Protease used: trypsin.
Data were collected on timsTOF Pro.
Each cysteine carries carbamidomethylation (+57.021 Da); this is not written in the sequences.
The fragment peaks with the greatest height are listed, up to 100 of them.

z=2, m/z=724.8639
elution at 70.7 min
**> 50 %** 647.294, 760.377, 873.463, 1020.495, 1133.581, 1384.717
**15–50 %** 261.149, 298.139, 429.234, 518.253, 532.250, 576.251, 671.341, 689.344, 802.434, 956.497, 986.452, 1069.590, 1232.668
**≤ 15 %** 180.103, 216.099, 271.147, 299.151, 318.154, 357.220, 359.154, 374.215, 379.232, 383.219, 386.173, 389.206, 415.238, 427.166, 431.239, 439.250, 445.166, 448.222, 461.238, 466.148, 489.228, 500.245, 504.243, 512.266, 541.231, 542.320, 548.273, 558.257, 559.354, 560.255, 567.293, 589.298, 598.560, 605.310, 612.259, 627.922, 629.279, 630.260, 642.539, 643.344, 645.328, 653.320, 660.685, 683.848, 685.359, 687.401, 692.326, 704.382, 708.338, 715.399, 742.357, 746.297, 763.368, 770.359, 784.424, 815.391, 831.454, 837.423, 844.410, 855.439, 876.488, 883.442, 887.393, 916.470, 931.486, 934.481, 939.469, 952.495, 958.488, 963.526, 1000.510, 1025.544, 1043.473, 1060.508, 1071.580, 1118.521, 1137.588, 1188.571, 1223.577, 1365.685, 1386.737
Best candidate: DTVLM[Oxidation]LIEEQNK (0.99)
PTMs: oxidation on M5; Matched intensity: 51%; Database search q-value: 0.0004; Observed mass: 1447.713 Da; Residues the ladder does not order: D1-V3, N11-K12
Interpreted peaks: 261.15 y2, 298.14 b3-18, 389.21 y3, 429.23 b4, 461.24 TVLM[Oxidation] internal, 500.25 y4-18, 512.27 b5-64, 518.25 y4, 558.26 b5-18, 567.29 y9^2, 629.28 y5-18, 630.26 y5-17, 647.29 y5, 671.34 b6-18, 689.34 b6, 742.36 y6-18, 760.38 y6, 784.42 b7-18, 802.43 b7, 855.44 y7-18, 873.46 y7, 931.49 b8, 956.50 y8-64, 1020.50 y8, 1060.51 b9, 1133.58 y9, 1188.57 b10